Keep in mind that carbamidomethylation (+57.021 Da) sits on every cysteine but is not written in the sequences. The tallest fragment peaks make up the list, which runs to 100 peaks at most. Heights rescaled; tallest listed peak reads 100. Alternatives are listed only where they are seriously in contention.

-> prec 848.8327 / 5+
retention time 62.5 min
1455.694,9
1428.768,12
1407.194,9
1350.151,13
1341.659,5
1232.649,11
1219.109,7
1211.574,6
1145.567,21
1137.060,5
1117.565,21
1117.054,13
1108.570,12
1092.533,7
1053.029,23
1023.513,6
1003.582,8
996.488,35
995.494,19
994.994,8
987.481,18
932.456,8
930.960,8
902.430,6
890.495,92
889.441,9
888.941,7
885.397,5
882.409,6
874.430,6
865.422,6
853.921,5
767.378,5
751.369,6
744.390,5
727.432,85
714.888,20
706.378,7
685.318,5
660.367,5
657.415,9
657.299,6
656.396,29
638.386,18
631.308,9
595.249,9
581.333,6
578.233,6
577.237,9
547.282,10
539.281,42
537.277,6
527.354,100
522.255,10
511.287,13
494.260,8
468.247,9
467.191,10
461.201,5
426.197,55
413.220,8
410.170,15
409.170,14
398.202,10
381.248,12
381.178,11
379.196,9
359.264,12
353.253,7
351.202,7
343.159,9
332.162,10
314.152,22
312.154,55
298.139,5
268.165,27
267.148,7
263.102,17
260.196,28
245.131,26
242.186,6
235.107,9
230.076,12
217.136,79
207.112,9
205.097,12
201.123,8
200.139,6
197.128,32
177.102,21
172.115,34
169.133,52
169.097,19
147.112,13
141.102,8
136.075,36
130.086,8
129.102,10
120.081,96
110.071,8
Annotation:
| m/z | ion |
|---|---|
| 110.071 | immonium H |
| 120.081 | immonium F |
| 129.102 | y1-18 |
| 130.086 | y1-17 |
| 136.075 | immonium Y |
| 141.102 | internal-PA-28 |
| 147.112 | y1 |
| 169.097 | internal-PA |
| 169.133 | internal-PV-28 |
| 177.102 | internal-GF-28 |
| 197.128 | internal-PV |
| 201.123 | internal-LS |
| 205.097 | internal-GF |
| 207.112 | internal-YA-28 |
| 217.136 | a2 |
| 230.076 | internal-DN |
| 235.107 | internal-YA |
| 242.186 | y2-18 |
| 245.131 | b2 |
| 260.196 | y2 |
| 263.102 | internal-FD |
| 268.165 | internal-PAV |
| 298.139 | internal-AEP |
| 312.154 | internal-PVD |
| 314.152 | b3-18 |
| 332.162 | b3 |
| 343.159 | internal-DNL |
| 359.264 | y3 |
| 381.248 | internal-PAVL |
| 410.170 | internal-FFD |
| 413.220 | b4-18 |
| 426.197 | internal-PVDN |
| 461.201 | internal-ITMD |
| 467.191 | internal-GFFD |
| 527.354 | y5 |
| 539.281 | internal-PVDNL |
| 638.386 | y6-18 |
| 656.396 | y6 |
| 706.378 | y13-17^2+ |
| 714.888 | y13^2+ |
| 727.432 | y7 |
| 882.409 | b9 |
| 888.941 | b17^2+ |
| 889.441 | b17^2+ 13C |
| 890.495 | y8 |
| 932.456 | b18^2+ |
| 987.481 | b19-18^2+ |
| 995.494 | b10 |
| 996.488 | b19^2+ |
| 1003.582 | y9 |
| 1053.029 | b20^2+ |
| 1108.570 | b11 |
| 1117.054 | b21^2+ |
| 1117.565 | b21^2+ 13C |
| 1137.060 | b22-17^2+ |
| 1145.567 | b22^2+ |
| 1219.109 | b23^2+ |
| 1232.649 | y11 |
| 1350.151 | b25^2+ |
| 1428.768 | y13 |
| 1455.694 | b14 |
Peptide call: MLSVAGADHIITMDLHASQIQGFFDIPVDNLYAEPAVLK, 0.99
Modified residues: none
Mass error: -2.7 ppm
Bonds covered: 24 of 38
Source protein: Ribose-phosphate pyrophosphokinase 1 (PRPS1, P60891)
Location: 115-153
Precursor neutral mass: 4239.127 Da
Residues whose order the peaks leave open: M1-L2, V4-H9, T12-D14, L15-A17, F24-D25, P27-V28, D29-N30, P35-A36

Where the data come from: The sample material stems from Homo sapiens. The experiment used HCD for fragmentation.